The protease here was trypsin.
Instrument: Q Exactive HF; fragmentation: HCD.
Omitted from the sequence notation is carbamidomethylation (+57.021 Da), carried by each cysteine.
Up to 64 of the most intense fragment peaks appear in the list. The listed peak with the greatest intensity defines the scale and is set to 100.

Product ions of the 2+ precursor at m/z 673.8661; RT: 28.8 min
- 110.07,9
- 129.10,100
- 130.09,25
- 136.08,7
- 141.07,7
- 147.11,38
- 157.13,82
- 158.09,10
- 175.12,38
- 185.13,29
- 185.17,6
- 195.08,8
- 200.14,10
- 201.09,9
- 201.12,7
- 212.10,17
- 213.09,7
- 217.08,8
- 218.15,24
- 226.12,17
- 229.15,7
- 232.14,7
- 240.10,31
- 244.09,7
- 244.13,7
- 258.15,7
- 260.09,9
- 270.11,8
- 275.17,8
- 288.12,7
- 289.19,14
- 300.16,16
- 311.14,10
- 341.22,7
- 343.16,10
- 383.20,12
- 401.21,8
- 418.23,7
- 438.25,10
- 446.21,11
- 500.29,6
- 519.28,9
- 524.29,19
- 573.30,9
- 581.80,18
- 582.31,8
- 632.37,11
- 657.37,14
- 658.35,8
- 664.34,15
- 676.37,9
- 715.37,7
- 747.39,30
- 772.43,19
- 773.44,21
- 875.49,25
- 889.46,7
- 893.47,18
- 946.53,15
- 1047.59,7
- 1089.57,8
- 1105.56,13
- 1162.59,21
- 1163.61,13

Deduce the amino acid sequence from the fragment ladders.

Given a precursor m/z of 673.8661 and a charge of 2+, the neutral mass equals 1345.718 Da.

The y ions, taken from the C-terminus, build up from water plus a proton (19.018):
y1 147.11: +128.09 = K
y2 218.15: +71.04 = A
y3 289.19: +71.04 = A
y4 418.23: +129.04 = E
y5 519.28: +101.05 = T
y6 632.37: +113.09 = L/I
y7 747.39: +115.02 = D
y8 875.49: +128.10 = K
y9 946.53: +71.04 = A
y10 1047.59: +101.06 = T
The gap from the last y ion to the whole peptide (MH+) is 299.13, which corresponds to a gap that this step does not resolve

We read the b series from the N-terminus, starting from a proton (1.007):
b2 185.13: +184.12 = a gap that may be A + L/I (this step gives no order)
b3 300.16: +115.03 = D
b4 401.21: +101.05 = T
b? 715.37: +314.16 = a gap that may be K + W (this step gives no order)

These steps get as far as <184.12>DTAKDLTEAAK, leaving the gaps open. L stands for leucine or isoleucine, which have the same mass.

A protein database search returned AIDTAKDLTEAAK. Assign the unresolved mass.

AI accounts for the 184.12 gap (calc. 184.121).
Its calculated mass is 1345.709 Da, and the precursor gives 1345.718.

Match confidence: 99%
Assigned peaks: 129.10 (y1-H2O), 157.13 (a2), 147.11 (y1), 747.39 (y7), 185.13 (b2), 130.09 (y1-NH3), 875.49 (y8), 218.15 (y2), 1162.59 (y11), 524.29 (y10(2+)), 581.80 (y11(2+)), 300.16 (b3), 946.53 (y9), 289.19 (y3), 383.20 (b4-H2O), 632.37 (y6), 200.14 (y2-H2O), 438.25 (y8(2+)), 201.09 (internal-EA), 519.28 (y5), 270.11 (internal-DTA-H2O), 217.08 (internal-DT), 401.21 (b4), 418.23 (y4), 1047.59 (y10), 715.37 (b7), 201.12 (y2-NH3), 244.13 (internal-KD), 288.12 (internal-DTA)